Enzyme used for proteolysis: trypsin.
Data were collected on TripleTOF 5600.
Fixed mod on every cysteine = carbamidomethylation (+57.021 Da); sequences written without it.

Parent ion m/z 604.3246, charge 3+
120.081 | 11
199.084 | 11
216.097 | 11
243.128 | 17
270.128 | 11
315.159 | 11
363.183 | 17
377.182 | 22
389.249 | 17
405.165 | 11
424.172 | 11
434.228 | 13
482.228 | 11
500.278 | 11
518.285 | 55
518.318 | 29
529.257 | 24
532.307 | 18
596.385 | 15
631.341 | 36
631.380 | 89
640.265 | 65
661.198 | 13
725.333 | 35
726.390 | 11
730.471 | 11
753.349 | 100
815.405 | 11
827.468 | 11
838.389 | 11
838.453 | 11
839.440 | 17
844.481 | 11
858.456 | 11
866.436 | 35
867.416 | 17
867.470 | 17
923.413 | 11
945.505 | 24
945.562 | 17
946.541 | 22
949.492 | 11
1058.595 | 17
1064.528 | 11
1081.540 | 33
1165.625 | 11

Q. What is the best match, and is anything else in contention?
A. [Gln->pyro-Glu]-QRDEQLLTNVLETLR
ID confidence: 99%
Competing matches: n/a

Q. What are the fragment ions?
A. [(216.097, "int. TN"), (377.182, "b6++"), (389.249, "y3"), (500.278, "y4-H2O"), (518.285, "y4"), (631.380, "y5"), (640.265, "b5"), (753.349, "b6"), (827.468, "y7-NH3"), (844.481, "y7"), (866.436, "b7"), (949.492, "b8-H2O"), (1081.540, "b9")]

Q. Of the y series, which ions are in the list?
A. y3, y4, y5 and y7.

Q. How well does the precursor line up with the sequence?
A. Error in ppm: -3.6 (calculated m/z 604.3268).